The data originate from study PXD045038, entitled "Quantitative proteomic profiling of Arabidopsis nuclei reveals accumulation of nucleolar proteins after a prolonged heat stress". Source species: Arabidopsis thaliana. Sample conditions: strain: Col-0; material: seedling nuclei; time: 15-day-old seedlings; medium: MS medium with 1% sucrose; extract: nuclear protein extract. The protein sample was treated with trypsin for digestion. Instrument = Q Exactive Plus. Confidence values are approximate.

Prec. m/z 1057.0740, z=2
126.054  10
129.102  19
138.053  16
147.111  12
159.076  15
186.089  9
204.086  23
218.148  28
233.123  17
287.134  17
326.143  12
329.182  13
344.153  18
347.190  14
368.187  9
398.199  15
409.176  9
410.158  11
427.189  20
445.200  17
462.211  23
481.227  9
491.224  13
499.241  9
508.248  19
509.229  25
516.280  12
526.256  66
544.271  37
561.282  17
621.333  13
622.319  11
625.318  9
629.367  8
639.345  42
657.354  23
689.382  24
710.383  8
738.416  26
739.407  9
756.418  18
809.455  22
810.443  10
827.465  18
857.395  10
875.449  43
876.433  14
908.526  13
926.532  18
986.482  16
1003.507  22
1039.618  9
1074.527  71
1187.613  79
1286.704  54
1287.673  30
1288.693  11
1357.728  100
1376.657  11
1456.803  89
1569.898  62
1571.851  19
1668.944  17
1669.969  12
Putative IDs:
* GTGQTVIVAVLAQGEKVDEAK - 99%
Mods: none | Elemental formula: C91H157N25O32 | Cleavages seen: 17 of 20 | Observed mass: 2112.133 Da | Order not fixed by the main ion series: G1-T2, G3-Q4, G14-E15
Interpreted peaks: [(129.102, "y1-H2O"), (147.111, "y1"), (159.076, "b2"), (218.148, "y2"), (287.134, "int TGQ"), (326.143, "b4-H2O"), (329.182, "y3-H2O"), (344.153, "b4"), (347.190, "y3"), (427.189, "b5-H2O"), (445.200, "b5"), (462.211, "y4"), (526.256, "b6-H2O"), (544.271, "b6"), (561.282, "y5"), (639.345, "b7-H2O"), (657.354, "b7"), (689.382, "y6"), (738.416, "b8-H2O"), (739.407, "b8-NH3"), (756.418, "b8"), (809.455, "b9-H2O"), (810.443, "b9-NH3"), (827.465, "b9"), (875.449, "y8"), (908.526, "b10-H2O"), (926.532, "b10"), (986.482, "y9-NH3"), (1003.507, "y9"), (1039.618, "b11"), (1074.527, "y10"), (1187.613, "y11"), (1286.704, "y12"), (1357.728, "y13"), (1456.803, "y14"), (1569.898, "y15"), (1668.944, "y16")]